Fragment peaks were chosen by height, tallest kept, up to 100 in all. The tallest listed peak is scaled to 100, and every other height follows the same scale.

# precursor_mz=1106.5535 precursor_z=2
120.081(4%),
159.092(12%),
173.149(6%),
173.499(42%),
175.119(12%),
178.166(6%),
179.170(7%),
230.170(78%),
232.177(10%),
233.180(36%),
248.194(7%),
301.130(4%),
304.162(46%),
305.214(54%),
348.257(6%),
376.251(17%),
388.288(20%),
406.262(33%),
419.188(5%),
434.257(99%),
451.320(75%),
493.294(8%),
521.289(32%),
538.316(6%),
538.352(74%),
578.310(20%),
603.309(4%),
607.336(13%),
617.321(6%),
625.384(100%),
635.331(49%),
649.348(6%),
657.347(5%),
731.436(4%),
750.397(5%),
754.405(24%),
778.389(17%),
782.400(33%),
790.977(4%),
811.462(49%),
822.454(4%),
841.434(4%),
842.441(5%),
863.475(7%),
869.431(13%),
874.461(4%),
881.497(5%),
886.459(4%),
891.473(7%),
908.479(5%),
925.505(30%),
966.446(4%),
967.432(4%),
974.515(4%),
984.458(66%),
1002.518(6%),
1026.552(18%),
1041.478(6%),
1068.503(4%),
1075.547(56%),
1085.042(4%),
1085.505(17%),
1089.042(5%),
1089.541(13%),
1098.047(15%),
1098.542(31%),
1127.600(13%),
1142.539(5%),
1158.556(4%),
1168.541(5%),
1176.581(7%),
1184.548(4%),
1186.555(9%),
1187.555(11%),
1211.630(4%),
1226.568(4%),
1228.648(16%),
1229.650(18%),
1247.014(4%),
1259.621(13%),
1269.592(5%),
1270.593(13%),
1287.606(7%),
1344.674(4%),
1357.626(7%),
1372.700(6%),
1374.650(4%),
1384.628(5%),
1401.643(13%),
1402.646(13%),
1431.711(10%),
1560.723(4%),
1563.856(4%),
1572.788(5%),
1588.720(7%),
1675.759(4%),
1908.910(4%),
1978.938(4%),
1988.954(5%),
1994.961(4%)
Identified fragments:
451.320	y1+
538.352	y2+
625.384	y3+
811.462	y4+
925.505	y5+
1026.552	y6+
1127.600	y7+
1228.648	y8+
434.257	b1+
521.289	b2+
635.331	b3+
782.400	b4+
869.431	b5+
984.458	b6+
1085.505	b7+
1186.555	b8+
1287.606	b9+
1401.643	b10+
908.479	y5-NH3+
1211.630	y8-NH3+
617.321	b3-H2O+
966.446	b6-H2O+
967.432	b6-NH3+
1168.541	b8-H2O+
1269.592	b9-H2O+
1384.628	b10-NH3+
406.262	a1+
493.294	a2+
607.336	a3+
754.405	a4+
841.434	a5+
1158.556	a8+
1098.047	parent-NH3++
301.130	internal NW
120.081	Imm-F
159.092	Imm-W
305.214	cleaved tag
1098.542	parent-NH3++ M+1
1187.555	b8+ M+1
1229.650	y8+ M+1
1402.646	b10+ M+1
Suggested sequence: (tmtpro)-ESNFSDTTTNWSSK(tmtpro) (near certain, 99%)
Mods: a TMTpro tag on the N-terminus and a TMTpro tag on K14
Elemental formula: C83[13C]14H148N20[15N]4O34
Precursor mass error: -0.7 ppm
Intensity explained: 61%
Bonds covered: 13 of 13
Stretches of unproven order: none
Further peaks fit a co-eluting peptide: (tmtpro)-ASDAEIM(ox)SSQSALALDER [z=2] - y1+ 175.119, y2+ 304.162, y3+ 419.188, b3+ 578.310, y5+ 603.309, b4+ 649.348, b5+ 778.389, y8+ 874.461, b6+ 891.473, y9+ 1002.518, y11+ 1176.581

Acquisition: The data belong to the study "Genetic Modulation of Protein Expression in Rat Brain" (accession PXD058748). Source organism: Rattus norvegicus. The sample: material: whole brain. The sample was digested using trypsin. Fragmentation: HCD; instrument: Orbitrap Fusion.